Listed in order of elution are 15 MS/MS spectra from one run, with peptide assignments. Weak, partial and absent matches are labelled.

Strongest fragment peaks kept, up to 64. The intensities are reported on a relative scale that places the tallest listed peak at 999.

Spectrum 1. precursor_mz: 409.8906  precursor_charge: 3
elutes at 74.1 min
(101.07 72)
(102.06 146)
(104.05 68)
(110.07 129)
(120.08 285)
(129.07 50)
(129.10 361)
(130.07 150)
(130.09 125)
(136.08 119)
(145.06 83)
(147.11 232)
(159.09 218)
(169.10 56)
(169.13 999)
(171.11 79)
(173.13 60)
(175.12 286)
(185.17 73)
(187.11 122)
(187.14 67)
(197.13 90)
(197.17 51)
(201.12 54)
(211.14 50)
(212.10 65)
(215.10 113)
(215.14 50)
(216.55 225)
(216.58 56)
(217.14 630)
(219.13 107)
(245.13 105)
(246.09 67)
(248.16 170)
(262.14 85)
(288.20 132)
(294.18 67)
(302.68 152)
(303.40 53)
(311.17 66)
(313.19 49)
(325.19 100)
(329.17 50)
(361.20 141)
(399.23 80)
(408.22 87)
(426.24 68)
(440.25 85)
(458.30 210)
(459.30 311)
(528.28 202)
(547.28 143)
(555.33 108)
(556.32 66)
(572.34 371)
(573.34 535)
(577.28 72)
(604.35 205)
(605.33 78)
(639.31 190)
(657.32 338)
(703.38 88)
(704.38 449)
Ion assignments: 657.32 y5, 175.12 y1, 528.28 y4, 639.31 y5-H2O, 102.06 imm(E), 288.20 y2, 440.25 b4-H2O, 399.23 y3, 329.17 y5 2+
Sequences that fit:
1. KIESLEEE(-h2o)IR (prob. 25%)
2. KIESLEE(-h2o)EIR (prob. 10%)
Localization is not certain.

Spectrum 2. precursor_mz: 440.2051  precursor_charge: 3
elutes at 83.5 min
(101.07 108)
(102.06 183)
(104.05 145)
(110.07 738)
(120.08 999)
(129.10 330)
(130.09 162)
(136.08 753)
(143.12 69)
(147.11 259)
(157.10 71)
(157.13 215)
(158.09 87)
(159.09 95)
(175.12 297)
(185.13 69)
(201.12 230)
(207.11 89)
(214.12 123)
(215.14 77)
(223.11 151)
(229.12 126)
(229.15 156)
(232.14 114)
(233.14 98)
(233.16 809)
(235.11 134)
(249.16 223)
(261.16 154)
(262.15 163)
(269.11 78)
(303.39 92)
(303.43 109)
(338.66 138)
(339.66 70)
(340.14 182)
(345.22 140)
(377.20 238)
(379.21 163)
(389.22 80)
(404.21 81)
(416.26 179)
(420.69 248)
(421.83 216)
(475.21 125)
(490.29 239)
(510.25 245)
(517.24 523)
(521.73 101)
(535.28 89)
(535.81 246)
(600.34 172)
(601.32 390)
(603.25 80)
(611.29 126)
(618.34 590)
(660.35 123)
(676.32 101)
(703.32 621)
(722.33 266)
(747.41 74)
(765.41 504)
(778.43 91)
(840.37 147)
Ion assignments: 136.08 imm(Y), 110.07 imm(H), 703.32 y6, 517.24 y5, 175.12 y1, 420.69 y7 2+, 249.16 a2, 340.14 int. AMH, 262.15 y2, 840.37 y7, 104.05 imm(M), 521.73 y9 2+, 159.09 imm(W), 158.09 y1-NH3, 603.25 y10 2+
Sequences that fit:
1. IYAMHWGTD(-h2o)SR (prob. 60%)
2. IYAMHWGT(-h2o)DSR (prob. 30%)
Localization is not certain.

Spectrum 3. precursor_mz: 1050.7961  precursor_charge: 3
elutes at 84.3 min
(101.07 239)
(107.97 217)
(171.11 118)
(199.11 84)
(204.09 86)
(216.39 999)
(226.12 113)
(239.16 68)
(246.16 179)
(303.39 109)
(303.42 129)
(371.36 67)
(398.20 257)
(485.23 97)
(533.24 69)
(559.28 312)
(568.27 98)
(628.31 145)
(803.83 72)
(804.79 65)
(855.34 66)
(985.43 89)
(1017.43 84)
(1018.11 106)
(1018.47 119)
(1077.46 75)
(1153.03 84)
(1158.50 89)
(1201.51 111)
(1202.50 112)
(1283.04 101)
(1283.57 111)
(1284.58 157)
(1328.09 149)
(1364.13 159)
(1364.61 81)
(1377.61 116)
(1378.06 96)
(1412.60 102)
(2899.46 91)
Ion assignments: 559.28 y5, 398.20 b4, 101.07 imm(Q), 246.16 y2, 1284.58 y22-H3PO4 2+, 1328.09 y23-H3PO4 2+, 628.31 y6-H3PO4, 171.11 a2, 1283.57 y11, 1201.51 y20 2+, 1018.11 parent-H3PO4 3+, 1412.60 y24 2+, 1283.04 y21 2+, 568.27 b6-H2O, 485.23 b5, 199.11 b2
Sequences that fit:
1. TPQASTYSYETSDLC(cam)YTAEKKS(ph)PSEAR (prob. 85%)
From protein: Microtubule-associated protein 1B (MAP1B, P46821)
Residues: 2051-2077

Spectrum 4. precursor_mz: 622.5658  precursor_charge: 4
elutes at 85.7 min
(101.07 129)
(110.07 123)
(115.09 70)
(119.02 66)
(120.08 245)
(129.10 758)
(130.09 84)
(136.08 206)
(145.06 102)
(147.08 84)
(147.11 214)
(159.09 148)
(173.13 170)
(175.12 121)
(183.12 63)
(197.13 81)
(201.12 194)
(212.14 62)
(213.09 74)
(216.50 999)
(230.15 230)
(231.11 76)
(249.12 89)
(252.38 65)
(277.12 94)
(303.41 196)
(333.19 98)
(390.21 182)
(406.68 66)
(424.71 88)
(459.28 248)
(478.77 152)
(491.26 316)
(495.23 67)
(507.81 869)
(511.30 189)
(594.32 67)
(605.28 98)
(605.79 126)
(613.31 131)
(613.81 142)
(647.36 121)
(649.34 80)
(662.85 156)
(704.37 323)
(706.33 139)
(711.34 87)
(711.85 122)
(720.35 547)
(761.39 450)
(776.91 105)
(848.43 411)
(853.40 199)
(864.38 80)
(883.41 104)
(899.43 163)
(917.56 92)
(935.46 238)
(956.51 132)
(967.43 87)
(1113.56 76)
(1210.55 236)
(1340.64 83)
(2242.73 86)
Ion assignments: 129.10 y1-H2O, 720.35 b13 2+, 761.39 y8, 848.43 y9, 704.37 y7, 491.26 y4, 935.46 y10, 230.15 b2, 147.11 y1, 390.21 y3, 662.85 b12 2+, 159.09 imm(W), 613.31 b11 2+, 711.85 b13-NH3 2+, 647.36 y6, 776.91 b14 2+, 333.19 y2, 424.71 y9 2+, 711.34 b13-H2O 2+, 967.43 y19 2+, 130.09 y1-NH3, 212.14 b2-H2O
Sequences that fit:
1. KTPVKEPN(deam)SENVDISSGGGVTGWK (prob. 50%)
2. KTPVKEPNSEN(deam)VDISSGGGVTGWK (prob. 45%)
Localization is not certain.
From protein: Ras-related protein Rab-10 (RAB10, P61026)
Residues: 173-196

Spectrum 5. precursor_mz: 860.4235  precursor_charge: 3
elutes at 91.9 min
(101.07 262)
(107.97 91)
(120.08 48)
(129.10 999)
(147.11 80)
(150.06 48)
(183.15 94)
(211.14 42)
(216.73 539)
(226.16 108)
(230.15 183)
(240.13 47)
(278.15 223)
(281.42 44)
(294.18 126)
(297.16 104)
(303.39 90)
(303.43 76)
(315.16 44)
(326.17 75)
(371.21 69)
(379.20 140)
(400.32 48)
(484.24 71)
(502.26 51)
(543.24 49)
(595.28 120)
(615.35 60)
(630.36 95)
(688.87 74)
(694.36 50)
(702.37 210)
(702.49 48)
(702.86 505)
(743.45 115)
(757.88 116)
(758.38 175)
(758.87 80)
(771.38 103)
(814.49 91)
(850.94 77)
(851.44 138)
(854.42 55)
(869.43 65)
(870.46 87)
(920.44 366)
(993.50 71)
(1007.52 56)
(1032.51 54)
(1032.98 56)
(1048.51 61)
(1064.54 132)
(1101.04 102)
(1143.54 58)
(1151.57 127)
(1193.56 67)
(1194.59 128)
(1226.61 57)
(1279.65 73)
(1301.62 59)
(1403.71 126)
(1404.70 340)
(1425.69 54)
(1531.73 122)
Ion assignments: 920.44 y8, 101.07 imm(Q), 278.15 y2, 379.20 y3, 1151.57 b20 2+, 1531.73 b13, 595.28 y5, 743.45 b6, 226.16 b2, 1101.04 b19 2+, 630.36 b5, 814.49 b7, 326.17 int. PID, 371.21 b3-H2O, 615.35 int. PYQLI, 1301.62 b11, 854.42 parent-H2O 3+, 150.06 y1
Sequences that fit:
1. KPYQLIAQDN(deam)ETEKPIDSETKM (prob. 85%)
2. KPYQLIAQ(deam)DNETEKPIDSETKM (prob. 15%)
Localization is not certain.
From protein: Excitatory amino acid transporter 1 (SLC1A3, P43003)
Residues: 521-542

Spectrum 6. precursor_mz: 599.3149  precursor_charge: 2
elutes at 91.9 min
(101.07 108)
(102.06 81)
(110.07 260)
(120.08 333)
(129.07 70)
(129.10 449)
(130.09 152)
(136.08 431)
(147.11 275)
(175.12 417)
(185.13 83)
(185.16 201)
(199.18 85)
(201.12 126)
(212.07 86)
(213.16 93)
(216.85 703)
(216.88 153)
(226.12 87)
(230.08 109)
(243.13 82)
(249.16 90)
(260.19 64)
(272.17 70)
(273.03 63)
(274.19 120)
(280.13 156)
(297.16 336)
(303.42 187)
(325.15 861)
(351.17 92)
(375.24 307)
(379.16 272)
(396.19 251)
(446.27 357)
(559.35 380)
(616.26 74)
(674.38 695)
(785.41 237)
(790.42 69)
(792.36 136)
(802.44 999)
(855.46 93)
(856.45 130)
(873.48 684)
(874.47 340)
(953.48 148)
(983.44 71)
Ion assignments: 802.44 y7, 325.15 b3, 674.38 y6, 873.48 y8, 175.12 y1, 559.35 y5, 446.27 y4, 297.16 a3, 375.24 y3, 379.16 b4-NH3, 396.19 b4, 785.41 y7-NH3, 856.45 y8-NH3, 201.12 int. TV, 274.19 y2, 101.07 imm(Q), 855.46 y8-H2O, 212.07 b2, 185.13 int. LA
Sequences that fit:
1. D(-h2o)NLAQDLATVR (prob. 80%)

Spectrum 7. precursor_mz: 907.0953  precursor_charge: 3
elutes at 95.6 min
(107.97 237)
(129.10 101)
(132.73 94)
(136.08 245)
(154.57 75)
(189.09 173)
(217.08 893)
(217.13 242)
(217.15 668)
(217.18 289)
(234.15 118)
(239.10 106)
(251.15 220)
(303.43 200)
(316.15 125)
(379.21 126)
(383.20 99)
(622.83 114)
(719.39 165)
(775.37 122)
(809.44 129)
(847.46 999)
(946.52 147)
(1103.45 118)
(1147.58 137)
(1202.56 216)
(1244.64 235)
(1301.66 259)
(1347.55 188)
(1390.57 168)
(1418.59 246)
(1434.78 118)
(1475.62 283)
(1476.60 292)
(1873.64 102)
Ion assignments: 847.46 y9, 217.08 b2, 1475.62 b13, 1301.66 y14, 1418.59 b12, 136.08 imm(Y), 1244.64 y13, 1202.56 y23 2+, 1347.55 b11, 189.09 a2, 719.39 y7, 946.52 y10, 1147.58 y12, 316.15 b3, 234.15 y2, 622.83 y13 2+, 129.10 y1-H2O, 383.20 int. PER
Sequences that fit:
1. SEVPERPNN(deam)C(cam)YAGPSNVGAGSLDISK (prob. 45%)
2. SEVPERPN(deam)NC(cam)YAGPSNVGAGSLDISK (prob. 40%)
Localization is not certain.
From protein: Proline-rich transmembrane protein 3 (PRRT3, Q5FWE3)
Residues: 727-752

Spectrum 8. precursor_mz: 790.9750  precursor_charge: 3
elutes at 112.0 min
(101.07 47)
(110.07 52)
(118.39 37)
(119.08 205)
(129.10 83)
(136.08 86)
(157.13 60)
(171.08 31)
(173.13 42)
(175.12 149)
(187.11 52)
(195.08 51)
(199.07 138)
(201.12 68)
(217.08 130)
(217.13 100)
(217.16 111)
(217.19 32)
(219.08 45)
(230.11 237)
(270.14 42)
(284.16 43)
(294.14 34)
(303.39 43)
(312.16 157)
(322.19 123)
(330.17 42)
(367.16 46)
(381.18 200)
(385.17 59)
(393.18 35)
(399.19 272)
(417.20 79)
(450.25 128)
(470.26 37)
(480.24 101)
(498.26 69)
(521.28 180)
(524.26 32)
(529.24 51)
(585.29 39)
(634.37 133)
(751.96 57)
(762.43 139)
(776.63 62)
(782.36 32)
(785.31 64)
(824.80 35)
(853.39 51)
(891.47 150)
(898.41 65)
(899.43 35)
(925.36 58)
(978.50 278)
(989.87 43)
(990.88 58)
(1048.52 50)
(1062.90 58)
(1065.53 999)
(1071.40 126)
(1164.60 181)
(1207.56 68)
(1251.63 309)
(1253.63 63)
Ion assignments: 230.11 b2, 175.12 y1, 1071.40 y17 2+, 136.08 imm(Y), 785.31 parent-NH3 3+, 1062.90 y17-NH3 2+, 925.36 y15 2+, 110.07 imm(H), 853.39 y6, 101.07 imm(Q), 989.87 y16 2+, 393.18 b3, 524.26 y3, 782.36 y5
Sequences that fit:
1. TQYEAMASSNMHEAEEWYR, carrying a calcium ion in place of two protons (+37.947 Da) at an undetermined site (prob. 40%)

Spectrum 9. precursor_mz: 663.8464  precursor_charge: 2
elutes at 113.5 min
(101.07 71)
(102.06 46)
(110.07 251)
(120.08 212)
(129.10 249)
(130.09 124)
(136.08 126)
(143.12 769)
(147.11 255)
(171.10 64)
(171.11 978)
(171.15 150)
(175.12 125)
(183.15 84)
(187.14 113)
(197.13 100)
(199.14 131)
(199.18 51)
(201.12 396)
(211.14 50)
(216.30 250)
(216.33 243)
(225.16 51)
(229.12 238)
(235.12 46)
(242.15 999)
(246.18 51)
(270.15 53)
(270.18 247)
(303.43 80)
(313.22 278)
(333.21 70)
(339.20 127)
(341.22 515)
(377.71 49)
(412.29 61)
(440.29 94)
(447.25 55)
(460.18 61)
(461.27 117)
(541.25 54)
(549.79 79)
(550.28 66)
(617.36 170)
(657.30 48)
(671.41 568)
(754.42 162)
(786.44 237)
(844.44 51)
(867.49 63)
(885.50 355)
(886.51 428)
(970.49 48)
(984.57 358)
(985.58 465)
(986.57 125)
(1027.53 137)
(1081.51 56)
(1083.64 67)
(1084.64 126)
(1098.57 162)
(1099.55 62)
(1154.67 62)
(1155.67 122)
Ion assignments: 201.12 a2, 147.11 y1, 110.07 imm(H), 129.10 y1-H2O, 229.12 b2, 617.36 y6, 1098.57 y11, 754.42 y7, 1027.53 y10, 130.09 y1-NH3, 549.79 y11 2+, 867.49 y8, 460.18 b5, 1081.51 b11, 447.25 y4, 541.25 b11 2+, 246.18 y2, 377.71 y7 2+
Sequences that fit:
1. DLAGCIHGLSNVK (prob. 99%)
From protein: Isocitrate dehydrogenase [NADP], mitochondrial (IDH2, P48735)
Residues: 414-426

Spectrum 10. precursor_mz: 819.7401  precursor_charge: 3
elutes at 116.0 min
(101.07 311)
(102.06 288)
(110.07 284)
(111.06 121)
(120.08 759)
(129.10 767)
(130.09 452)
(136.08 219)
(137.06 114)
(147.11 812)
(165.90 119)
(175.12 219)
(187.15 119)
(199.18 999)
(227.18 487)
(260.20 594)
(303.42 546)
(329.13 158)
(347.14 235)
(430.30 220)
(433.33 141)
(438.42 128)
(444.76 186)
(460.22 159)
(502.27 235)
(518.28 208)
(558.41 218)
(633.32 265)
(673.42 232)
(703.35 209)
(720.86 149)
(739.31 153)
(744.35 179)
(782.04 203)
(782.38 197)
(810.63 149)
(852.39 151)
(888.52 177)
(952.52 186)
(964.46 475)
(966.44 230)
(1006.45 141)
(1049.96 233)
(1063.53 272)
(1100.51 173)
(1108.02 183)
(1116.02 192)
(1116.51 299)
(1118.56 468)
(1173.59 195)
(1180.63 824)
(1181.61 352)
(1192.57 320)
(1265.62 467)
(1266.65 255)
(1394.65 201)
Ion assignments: 199.18 a2, 147.11 y1, 129.10 y1-H2O, 120.08 imm(F), 260.20 y2, 227.18 b2, 964.46 b9, 1118.56 y10, 1265.62 y11, 130.09 y1-NH3, 1192.57 b11, 101.07 imm(Q), 102.06 imm(E), 110.07 imm(H), 1063.53 b10, 633.32 y11 2+, 502.27 y9 2+, 1049.96 b19 2+, 673.42 y6, 430.30 y4, 558.41 y5, 703.35 b7, 1394.65 y12, 1116.02 y20 2+, 444.76 y8 2+, 744.35 y20 3+, 888.52 y8
Sequences that fit:
1. ILN(-nh3)NGHAFNVEFDDSQDKAVLK (prob. 35%)
2. ILNN(-nh3)GHAFNVEFDDSQDKAVLK (prob. 35%)
3. ILNNGHAFN(-nh3)VEFDDSQDKAVLK (prob. 5%)
Localization is not certain.

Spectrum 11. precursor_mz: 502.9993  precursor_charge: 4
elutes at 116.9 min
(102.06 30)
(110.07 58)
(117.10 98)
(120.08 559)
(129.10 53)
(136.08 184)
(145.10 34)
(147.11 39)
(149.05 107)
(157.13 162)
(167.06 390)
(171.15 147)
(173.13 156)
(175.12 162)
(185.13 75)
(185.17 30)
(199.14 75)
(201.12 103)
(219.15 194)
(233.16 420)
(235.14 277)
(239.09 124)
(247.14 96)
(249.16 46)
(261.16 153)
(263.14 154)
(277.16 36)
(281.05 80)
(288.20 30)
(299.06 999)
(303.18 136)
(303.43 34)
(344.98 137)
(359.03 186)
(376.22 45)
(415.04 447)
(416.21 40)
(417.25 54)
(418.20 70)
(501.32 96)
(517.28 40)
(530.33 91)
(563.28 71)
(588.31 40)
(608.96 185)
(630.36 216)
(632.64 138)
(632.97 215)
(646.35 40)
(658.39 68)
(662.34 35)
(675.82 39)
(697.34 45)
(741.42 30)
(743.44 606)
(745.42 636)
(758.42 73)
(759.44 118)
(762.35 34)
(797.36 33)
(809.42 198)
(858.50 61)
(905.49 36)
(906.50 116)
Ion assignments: 632.97 y18 3+ M+1, 608.96 y17 3+, 136.08 imm(Y), 157.13 a2, 175.12 y1, 632.64 y18 3+, 303.18 y3, 185.13 b2, 418.20 y4, 110.07 imm(H), 517.28 y5, 588.31 y6, 675.82 b12 2+, 762.35 y14 2+
Sequences that fit:
1. LASTLVHLGEYQAAVDGAR plus a calcium ion in place of two protons (+37.947 Da), site not determined (prob. 40%)

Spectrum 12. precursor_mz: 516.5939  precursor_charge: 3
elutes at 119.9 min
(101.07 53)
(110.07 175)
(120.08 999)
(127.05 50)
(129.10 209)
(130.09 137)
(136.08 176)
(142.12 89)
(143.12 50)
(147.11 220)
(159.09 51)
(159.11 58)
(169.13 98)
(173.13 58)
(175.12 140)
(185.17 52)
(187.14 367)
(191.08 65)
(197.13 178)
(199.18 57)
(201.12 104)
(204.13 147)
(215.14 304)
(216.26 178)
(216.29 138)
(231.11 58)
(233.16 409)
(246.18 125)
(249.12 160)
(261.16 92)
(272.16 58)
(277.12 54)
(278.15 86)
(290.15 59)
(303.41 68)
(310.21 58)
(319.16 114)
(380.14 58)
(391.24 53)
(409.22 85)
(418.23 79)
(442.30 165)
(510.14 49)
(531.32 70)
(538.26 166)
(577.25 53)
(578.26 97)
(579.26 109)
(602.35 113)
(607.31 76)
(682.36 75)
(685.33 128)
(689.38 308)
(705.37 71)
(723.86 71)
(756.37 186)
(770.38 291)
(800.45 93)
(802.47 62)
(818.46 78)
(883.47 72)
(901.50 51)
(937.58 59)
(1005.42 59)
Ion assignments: 147.11 y1, 129.10 y1-H2O, 110.07 imm(H), 442.30 y4, 130.09 y1-NH3, 246.18 y2, 723.86 y12 2+, 937.58 y8, 173.13 y3 2+, 159.09 imm(W)
Sequences that fit:
1. TDD(-h2o)C(cam)HPWVLPVVK (prob. 20%)
2. TD(-h2o)DC(cam)HPWVLPVVK (prob. 20%)
Localization is not certain.

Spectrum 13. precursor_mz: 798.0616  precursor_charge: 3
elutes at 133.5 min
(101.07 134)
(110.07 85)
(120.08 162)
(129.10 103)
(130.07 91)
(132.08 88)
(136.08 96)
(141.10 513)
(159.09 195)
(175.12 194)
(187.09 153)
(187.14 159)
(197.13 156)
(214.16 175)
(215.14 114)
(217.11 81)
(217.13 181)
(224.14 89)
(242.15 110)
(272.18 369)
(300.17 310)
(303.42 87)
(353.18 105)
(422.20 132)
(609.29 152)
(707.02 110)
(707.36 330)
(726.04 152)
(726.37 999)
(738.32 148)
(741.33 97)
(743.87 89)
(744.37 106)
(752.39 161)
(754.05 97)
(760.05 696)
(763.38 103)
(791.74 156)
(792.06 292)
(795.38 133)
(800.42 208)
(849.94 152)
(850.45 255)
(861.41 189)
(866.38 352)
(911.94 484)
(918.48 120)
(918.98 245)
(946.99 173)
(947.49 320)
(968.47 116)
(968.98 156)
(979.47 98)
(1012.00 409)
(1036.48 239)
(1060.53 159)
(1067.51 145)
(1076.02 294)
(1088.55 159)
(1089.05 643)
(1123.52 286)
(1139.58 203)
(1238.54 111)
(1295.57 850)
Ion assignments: 911.94 y16 2+, 1012.00 y18 2+, 1076.02 y19 2+, 792.06 parent-H2O 3+, 175.12 y1, 861.41 y15 2+, 214.16 a2, 752.39 y13 2+, 968.98 y17 2+ M+1, 1067.51 y19-NH3 2+, 101.07 a1, 968.47 y17 2+, 242.15 b2, 744.37 b13 2+, 353.18 b3-NH3, 979.47 b18-H2O 2+, 743.87 y13-NH3 2+, 224.14 b2-H2O
Sequences that fit:
1. QLQSLTCDLESLRGTNESLER (prob. 90%)
From protein: Glial fibrillary acidic protein (GFAP, P14136)
Residues: 288-308

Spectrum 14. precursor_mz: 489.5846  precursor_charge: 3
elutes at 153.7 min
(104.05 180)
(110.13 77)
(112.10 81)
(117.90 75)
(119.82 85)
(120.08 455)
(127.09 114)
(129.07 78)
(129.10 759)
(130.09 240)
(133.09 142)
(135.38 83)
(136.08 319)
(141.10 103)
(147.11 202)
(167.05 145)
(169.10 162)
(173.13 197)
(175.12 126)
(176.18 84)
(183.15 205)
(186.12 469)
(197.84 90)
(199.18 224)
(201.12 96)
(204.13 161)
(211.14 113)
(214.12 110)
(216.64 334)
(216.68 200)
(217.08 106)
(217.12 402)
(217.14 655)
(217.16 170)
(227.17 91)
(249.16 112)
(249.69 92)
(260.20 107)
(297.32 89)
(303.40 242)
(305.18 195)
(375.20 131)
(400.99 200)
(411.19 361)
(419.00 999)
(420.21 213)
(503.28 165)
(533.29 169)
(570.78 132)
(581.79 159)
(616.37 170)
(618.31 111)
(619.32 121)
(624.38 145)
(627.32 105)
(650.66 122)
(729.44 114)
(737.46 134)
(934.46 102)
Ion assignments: 129.10 y1-H2O, 186.12 a2, 130.09 y1-NH3, 420.21 y4, 147.11 y1, 305.18 y3, 533.29 y5, 204.13 y2, 570.78 y10 2+, 618.31 y11-H2O 2+, 214.12 b2, 627.32 y11 2+, 934.46 b8
Sequences that fit:
1. NVLIVEDIIDTGK + a calcium ion in place of two protons (+37.947 Da) (site open) (prob. 90%)
From protein: Hypoxanthine-guanine phosphoribosyltransferase (HPRT1, P00492)
Residues: 129-141

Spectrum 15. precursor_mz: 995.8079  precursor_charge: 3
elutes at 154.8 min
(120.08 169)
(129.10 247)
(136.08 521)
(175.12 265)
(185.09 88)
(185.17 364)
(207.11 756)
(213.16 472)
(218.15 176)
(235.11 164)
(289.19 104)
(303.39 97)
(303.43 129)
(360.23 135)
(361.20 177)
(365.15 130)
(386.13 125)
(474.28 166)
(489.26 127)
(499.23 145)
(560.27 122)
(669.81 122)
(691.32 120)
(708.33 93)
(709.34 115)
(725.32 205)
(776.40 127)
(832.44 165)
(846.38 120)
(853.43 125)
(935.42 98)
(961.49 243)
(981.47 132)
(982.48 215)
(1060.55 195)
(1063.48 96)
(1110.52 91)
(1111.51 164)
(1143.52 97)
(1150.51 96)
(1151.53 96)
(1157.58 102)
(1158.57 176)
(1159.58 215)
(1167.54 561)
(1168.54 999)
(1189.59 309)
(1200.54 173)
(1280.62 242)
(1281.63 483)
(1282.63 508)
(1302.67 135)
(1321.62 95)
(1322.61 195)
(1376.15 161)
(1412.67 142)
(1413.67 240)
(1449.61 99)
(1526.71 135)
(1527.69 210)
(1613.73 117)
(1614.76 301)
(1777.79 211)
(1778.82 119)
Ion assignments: 207.11 a2, 136.08 imm(Y), 1189.59 y11, 961.49 y9, 1060.55 y10, 218.15 y2, 120.08 imm(F), 832.44 y8, 235.11 b2, 1376.15 y24 2+, 1302.67 y12, 360.23 y4, 489.26 y5, 846.38 b7, 1778.82 b15-H2O, 289.19 y3, 1151.53 b10-H2O
Sequences that fit:
1. SFPSYYTSHVQEEQIEVEETIEAAKA (prob. 90%)
From protein: Neurofilament light polypeptide (NEFL, P07196)
Residues: 438-463
Peptide ends: one end was not made by the enzyme

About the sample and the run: Taxon: Homo sapiens. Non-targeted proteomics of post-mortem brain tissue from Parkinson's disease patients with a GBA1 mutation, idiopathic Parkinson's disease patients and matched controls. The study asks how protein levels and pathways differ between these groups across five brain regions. Sample conditions: material: brain tissue; clinical group: idiopathic Parkinson's disease. The proteins underwent trypsin digestion. Peptides were fragmented with HCD and the spectra were recorded on Q Exactive HF.